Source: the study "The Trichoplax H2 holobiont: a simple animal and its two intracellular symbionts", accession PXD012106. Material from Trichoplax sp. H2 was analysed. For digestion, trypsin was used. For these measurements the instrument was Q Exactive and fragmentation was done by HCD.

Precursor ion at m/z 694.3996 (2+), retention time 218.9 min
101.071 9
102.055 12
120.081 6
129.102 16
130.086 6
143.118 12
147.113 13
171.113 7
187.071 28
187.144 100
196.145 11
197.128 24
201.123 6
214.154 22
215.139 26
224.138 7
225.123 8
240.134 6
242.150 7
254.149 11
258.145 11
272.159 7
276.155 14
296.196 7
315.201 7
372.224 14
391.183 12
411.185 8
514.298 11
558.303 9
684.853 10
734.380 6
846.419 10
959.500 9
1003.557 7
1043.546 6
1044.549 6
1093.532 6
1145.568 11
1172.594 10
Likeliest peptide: AVTIGLVGYPNVGK (high)
Modified residues: none
Calculated mass: 1386.7871 Da
Explained intensity: 19%
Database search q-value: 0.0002
Peak identities: {"129.102": "y1-H2O", "147.113": "y1", "143.118": "a2", "254.149": "b3-H2O", "514.298": "y5", "272.159": "b3", "1003.557": "y10", "171.113": "b2", "130.086": "y1-NH3", "734.380": "y7"}